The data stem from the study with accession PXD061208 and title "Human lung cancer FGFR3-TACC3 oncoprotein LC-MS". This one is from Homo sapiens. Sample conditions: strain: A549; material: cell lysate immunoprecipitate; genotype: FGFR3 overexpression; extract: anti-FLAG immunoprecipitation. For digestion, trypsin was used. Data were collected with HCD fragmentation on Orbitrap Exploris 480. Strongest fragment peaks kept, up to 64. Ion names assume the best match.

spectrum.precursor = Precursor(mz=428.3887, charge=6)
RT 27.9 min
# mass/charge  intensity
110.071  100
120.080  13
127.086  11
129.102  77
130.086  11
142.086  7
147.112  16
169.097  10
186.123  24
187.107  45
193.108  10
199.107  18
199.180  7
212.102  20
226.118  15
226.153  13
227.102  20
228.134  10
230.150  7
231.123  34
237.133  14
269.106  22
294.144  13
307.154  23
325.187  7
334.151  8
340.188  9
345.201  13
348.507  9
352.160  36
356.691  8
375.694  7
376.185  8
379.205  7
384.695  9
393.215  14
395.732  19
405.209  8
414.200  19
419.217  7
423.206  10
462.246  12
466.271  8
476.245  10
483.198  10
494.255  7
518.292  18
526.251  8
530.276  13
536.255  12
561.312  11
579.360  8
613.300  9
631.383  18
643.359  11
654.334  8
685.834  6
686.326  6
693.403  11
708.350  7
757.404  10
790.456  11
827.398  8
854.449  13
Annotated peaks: 147.112 y1 +K; 294.144 y2 +M(ox); 393.215 y3 +V; 530.276 y4 +H; 643.359 y5 +L; 757.404 y6 +N; 379.205 y6++; 854.449 y7 +P; 352.160 b3 +DVH; 483.198 b4 +M; 708.350 b6 +PK; 423.206 b7++ +H; 536.255 b9++ +PE; 419.217 b11+++ +LA; 685.834 b12++ +D; 129.102 y1-H2O; 130.086 y1-NH3; 230.150 y2-CH4SO; 376.185 y3-NH3; 579.360 y5-CH4SO; 693.403 y6-CH4SO; 790.456 y7-CH4SO; 334.151 b3-H2O; 827.398 b7-H2O; 414.200 b7-H2O++; 187.107 a2; 325.187 internal PNL; 340.188 internal PEL; 462.246 internal PNLH; 494.255 internal HMPK; 526.251 internal PELAD; 561.312 internal PNLHV; 110.071 immonium H
Candidates, best first:
1) DVHMPKHPELADKNVPNLHVM(ox)K (confidence 99%)
Modified residues: oxidation on M21
Chemical formula: C112H181N33O32S2
Intensity explained: 57%
Bonds covered: 14 of 21
Residues the ladder does not order: D1-H3, P5-K6, P8-E9, L10-A11, K13-V15